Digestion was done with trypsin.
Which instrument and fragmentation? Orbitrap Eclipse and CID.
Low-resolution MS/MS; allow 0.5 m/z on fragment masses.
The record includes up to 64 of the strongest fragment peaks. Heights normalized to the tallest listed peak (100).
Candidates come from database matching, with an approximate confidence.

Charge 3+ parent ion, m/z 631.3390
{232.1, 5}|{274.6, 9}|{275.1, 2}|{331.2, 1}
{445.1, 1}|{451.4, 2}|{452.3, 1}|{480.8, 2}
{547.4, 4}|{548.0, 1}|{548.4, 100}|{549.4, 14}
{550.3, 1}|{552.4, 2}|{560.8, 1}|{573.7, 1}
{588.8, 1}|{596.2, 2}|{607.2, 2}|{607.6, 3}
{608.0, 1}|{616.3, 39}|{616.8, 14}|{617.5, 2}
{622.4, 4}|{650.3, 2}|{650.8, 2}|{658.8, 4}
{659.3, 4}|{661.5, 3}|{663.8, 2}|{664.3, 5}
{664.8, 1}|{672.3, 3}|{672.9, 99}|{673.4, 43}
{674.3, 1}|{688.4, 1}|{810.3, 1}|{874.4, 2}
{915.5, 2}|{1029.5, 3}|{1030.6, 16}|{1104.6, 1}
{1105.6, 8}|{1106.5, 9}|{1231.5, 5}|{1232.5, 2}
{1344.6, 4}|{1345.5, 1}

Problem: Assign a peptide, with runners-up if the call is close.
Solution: [TMTpro]-GYYGEDNQIPK[TMTpro], 99%

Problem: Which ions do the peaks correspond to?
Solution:
548.4: y2+
672.9: b9++
616.3: b8++
549.4: y2+ M+1
274.6: y2++
1231.5: b8+
1344.6: b9+
661.5: y3+
663.8: b9-H2O++
451.4: y1+
1232.5: b8+ M+1
1345.5: b9+ M+1
688.4: b3+

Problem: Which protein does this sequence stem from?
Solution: Cytochrome bc1 complex cytochrome b subunit (KY5_2133c, A0A291Q5Z4), residues 518 to 528.

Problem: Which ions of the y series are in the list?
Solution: y1, y2 and y3.